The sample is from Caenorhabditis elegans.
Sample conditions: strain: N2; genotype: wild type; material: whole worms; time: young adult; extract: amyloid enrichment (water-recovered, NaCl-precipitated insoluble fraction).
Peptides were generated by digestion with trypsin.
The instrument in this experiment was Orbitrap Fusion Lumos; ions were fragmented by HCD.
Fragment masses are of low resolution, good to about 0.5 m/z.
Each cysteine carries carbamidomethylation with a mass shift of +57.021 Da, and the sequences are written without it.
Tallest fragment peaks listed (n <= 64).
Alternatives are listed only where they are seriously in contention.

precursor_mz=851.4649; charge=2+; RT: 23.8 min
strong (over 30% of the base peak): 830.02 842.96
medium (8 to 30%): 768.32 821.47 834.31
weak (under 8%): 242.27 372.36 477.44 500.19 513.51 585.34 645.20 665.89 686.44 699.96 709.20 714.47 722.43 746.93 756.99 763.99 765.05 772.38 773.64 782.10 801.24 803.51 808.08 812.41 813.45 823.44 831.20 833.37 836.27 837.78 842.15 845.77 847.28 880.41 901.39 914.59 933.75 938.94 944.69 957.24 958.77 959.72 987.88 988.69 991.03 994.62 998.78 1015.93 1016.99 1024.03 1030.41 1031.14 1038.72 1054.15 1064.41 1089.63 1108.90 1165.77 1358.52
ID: LK[Carbamyl]SQLTSQLEEARR
Confidence in the match: 65%
Measured neutral mass: 1700.915 Da
Interpreted peaks: b3 at 372.36, b6 at 714.47, prec-H2O^2 at 842.96, y9 at 1089.63